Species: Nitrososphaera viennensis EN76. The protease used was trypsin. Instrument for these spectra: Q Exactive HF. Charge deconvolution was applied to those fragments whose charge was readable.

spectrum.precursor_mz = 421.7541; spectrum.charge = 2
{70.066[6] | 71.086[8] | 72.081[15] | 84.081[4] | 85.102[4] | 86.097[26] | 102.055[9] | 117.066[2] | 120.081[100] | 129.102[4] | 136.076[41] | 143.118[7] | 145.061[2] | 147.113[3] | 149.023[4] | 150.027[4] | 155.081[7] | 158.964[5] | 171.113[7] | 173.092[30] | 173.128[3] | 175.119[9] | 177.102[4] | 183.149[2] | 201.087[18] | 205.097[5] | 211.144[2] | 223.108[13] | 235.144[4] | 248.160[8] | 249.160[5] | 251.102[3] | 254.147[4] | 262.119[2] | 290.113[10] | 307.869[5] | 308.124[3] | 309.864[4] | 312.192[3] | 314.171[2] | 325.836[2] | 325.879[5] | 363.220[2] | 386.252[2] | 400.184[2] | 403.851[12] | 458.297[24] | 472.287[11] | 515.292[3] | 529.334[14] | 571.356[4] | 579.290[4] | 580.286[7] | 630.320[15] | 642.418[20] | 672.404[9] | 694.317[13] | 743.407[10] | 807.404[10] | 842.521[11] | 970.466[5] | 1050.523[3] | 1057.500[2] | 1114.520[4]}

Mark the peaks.
147.113 [y1 +K]; 248.160 [y2 +T]; 458.297 [y4 +PI]; 529.334 [y5 +A]; 642.418 [y6 +L]; 201.087 [b2 +AE]; 314.171 [b3 +L]; 129.102 [y1-H2O]; 173.092 [a2]; 312.192 [internal-PIT]; 70.066 [immonium P]; 84.081 [immonium K-NH3]; 86.097 [immonium L/I]; 102.055 [immonium E]

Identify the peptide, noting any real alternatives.
- AELAPITK (prob. 0.98)

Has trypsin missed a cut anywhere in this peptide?
There are none.

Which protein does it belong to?
Lysine biosynthesis enzyme (lysX2, A0A060HKA9), residues 214 to 221.